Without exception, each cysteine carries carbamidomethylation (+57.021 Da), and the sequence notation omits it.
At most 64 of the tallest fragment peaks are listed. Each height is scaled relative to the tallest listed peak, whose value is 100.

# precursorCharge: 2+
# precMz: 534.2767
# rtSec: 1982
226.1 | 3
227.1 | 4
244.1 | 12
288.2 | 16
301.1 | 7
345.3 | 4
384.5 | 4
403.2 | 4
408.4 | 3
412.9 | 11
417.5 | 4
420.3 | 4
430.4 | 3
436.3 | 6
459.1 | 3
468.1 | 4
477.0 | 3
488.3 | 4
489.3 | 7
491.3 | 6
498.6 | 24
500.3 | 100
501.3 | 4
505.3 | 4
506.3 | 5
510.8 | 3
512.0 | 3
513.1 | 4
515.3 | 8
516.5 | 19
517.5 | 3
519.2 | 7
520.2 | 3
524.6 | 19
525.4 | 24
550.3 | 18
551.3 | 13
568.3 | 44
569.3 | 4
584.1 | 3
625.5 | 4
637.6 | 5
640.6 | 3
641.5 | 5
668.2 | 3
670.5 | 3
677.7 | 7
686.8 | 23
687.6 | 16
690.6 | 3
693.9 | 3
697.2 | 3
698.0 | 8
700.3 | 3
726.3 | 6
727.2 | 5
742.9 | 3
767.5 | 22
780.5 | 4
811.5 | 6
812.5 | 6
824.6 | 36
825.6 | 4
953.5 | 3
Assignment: DQGPGIPDIR
Match probability: 99%
PTMs: none | Elemental formula: C45H74N14O16 | Intensity explained: 52% | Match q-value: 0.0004 | Protein: Serine/threonine-protein kinase RsbT (rsbT, P42411) | Taxon: Bacillus subtilis | Measured neutral mass: 1066.539 Da | Termini: one end was not made by the enzyme | Stretches of unproven order: D1-Q2, P4-I6, I9-R10
Fragment assignments: b2-18 (226.1), b2-17 (227.1), b2 (244.1), y2 (288.2), b3 (301.1), y3 (403.2), y8(2+) (412.9), y4 (500.3), y4+i (501.3), precursor-18(2+) (525.4), b6-18 (550.3), b6 (568.3), b6+i (569.3), y7 (767.5), b8 (780.5), y8 (824.6), y8+i (825.6)

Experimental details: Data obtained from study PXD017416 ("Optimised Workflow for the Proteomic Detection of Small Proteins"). Species sampled: Bacillus subtilis subsp. subtilis str. 168. The digestion used trypsin. Ion dissociation was performed by CID. Fragment masses are of low resolution, good to about 0.5 m/z.